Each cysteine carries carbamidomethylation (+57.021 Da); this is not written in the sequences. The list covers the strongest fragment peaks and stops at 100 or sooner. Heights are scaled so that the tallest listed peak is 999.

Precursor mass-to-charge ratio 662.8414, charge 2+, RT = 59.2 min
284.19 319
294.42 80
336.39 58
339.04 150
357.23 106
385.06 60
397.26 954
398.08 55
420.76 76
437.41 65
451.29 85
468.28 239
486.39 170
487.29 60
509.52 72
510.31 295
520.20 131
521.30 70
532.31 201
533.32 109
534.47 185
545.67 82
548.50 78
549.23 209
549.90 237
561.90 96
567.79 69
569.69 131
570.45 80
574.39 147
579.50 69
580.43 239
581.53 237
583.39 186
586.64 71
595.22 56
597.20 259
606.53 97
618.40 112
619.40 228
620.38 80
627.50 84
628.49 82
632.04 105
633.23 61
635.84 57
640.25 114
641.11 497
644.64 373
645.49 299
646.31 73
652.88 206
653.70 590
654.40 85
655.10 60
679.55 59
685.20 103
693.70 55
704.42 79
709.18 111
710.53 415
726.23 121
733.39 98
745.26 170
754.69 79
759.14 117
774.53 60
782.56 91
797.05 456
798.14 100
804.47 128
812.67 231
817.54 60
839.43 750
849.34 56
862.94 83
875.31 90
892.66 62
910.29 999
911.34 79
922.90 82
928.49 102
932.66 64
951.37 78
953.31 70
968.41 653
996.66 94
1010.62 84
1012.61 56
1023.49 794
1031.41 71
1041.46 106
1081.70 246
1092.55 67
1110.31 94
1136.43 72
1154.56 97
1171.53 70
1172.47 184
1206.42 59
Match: ENLEEEAIIMK(+6)
Chance of being right: 0.99
Modifications: a heavy SILAC label on K11
Formula: C50[13C]6H95N13O21S
Explained intensity: 40%
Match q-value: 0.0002
From protein: NADH dehydrogenase [ubiquinone] 1 alpha subcomplex subunit 13 (Ndufa13, Q9ERS2)
Protein positions: 89-99
Protein's organism: Mus musculus
Precursor neutral mass: 1323.668 Da
Peak annotations:
284.19: y2
397.26: y3
510.31: y4
710.53: y6
839.43: y7
968.41: y8
1081.70: y9
357.23: b3
486.39: b4
928.49: b8
1041.46: b9
1172.47: b10
339.04: b3-H2O
468.28: b4-H2O
597.20: b5-H2O
726.23: b6-H2O
1023.49: b9-H2O
1154.56: b10-H2O
653.70: p-H2O^2
398.08: y3 M+1
487.29: b4 M+1

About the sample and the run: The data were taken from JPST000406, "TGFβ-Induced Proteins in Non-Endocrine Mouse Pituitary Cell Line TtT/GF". The material is from Mus musculus. Sample details: strain: TtT/GF; material: cultured cells; silac mix: vehicle (light) and TGFβ (heavy); fraction: fraction 2. The proteins were cleaved with trypsin. What were the spectra measured on? LTQ Orbitrap. Fragments were measured at unit resolution, so match them within 0.5 m/z.